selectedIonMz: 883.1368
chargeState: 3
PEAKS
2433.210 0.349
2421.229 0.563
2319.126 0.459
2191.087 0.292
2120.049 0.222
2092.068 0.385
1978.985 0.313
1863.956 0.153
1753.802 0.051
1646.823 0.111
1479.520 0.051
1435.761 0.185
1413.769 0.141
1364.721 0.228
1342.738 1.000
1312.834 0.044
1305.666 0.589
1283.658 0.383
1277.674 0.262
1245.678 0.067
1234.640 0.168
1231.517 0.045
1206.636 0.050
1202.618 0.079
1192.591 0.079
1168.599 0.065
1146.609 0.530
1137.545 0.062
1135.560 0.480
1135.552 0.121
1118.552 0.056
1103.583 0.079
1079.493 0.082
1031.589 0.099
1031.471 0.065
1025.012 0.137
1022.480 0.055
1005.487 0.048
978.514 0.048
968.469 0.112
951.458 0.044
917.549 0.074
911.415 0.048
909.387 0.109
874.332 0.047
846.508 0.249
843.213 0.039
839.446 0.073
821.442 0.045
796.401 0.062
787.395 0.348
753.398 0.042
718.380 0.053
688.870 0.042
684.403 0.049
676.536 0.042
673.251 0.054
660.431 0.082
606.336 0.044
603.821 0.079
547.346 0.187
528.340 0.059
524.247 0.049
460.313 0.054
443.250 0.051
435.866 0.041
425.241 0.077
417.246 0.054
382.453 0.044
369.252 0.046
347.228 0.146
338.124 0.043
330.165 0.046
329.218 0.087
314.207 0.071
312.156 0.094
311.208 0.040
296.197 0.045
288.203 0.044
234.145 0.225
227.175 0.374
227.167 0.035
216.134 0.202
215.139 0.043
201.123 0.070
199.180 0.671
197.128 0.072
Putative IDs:
* LLESLLDSQNVAPVDNAWISLISK + a sodium ion in place of a proton (+21.982 Da) (site open) [probable]
Species: Saccharomyces cerevisiae
Annotated peaks:
- y2, 234.145
- y3, 347.228
- y4, 460.313
- y5, 547.346
- y6, 660.431
- y7, 846.508
- y8, 917.549
- y9, 1031.589
- y10, 1146.609
- y11, 1245.678
- y12, 1342.738
- y13, 1413.769
- y18, 1978.985
- y19, 2092.068
- y22, 2421.229
- b2, 227.175
- b4, 443.250
- b10, 1135.560
- b11, 1234.640
- b12, 1305.666
- y2-H2O, 216.134
- y3-H2O, 329.218
- b4-H2O, 425.241
- a2, 199.180
- a11, 1206.636
- a12, 1277.674
- internal-PV, 197.128
- internal-SL, 201.123
- internal-SLL-H2O, 296.197
- internal-PVD, 312.156
- internal-SLL, 314.207
- internal-LES, 330.165

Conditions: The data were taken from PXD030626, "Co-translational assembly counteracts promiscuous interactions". Sample organism: Saccharomyces cerevisiae. Conditions of this sample: material: affinity pull-down eluate. Digested with trypsin. Data were collected on Orbitrap Fusion Lumos. Processing: isotope clusters collapsed and converted to charge 1; other peaks left as measured.